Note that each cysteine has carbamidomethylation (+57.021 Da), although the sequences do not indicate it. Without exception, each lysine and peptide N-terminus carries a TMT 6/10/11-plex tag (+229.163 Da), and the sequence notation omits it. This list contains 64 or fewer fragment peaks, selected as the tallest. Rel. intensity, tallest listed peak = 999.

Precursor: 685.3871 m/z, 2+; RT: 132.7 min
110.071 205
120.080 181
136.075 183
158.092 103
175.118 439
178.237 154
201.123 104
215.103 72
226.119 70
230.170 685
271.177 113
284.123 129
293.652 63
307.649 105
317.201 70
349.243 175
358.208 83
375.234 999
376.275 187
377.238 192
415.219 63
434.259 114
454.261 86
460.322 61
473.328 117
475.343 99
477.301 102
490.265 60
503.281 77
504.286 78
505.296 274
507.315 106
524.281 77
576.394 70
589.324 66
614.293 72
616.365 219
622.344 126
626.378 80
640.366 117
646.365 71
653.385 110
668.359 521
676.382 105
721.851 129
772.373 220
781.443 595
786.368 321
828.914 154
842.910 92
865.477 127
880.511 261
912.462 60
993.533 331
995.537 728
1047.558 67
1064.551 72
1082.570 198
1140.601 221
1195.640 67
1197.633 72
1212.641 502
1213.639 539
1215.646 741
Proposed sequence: FGAYIVDSLR
How sure: high, 99%
Mods: only the fixed ones | Chemical formula: C61[13C]4H101N14[15N]O17 | Monoisotopic mass: 1368.7604 Da | Matched intensity: 56% | Backbone bonds with an ion: 9 of 9 | Neutral mass: 1368.760 Da | Residues the ladder does not order: none
What each peak is:
120.080  immonium F
136.075  immonium Y
158.092  y1-NH3
175.118  y1
201.123  int(SL)
215.103  int(VD)
230.170  cleaved tag
271.177  y2-NH3
349.243  a1
358.208  y3-NH3
375.234  y3
377.238  b1
415.219  int(IVDS)
434.259  b2
477.301  a3
490.265  y4
505.296  b3
589.324  y5
640.366  a4
668.359  b4
676.382  p-H2O++
781.443  b5
865.477  y7
880.511  b6
993.533  y9
995.537  b7
1064.551  b8-H2O
1082.570  b8

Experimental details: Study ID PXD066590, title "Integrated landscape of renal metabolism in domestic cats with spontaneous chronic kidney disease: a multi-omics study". Sample from Felis catus. Experimental condition: material: kidney medulla. Protease: trypsin. Tandem mass spectra were obtained on Orbitrap Fusion Lumos.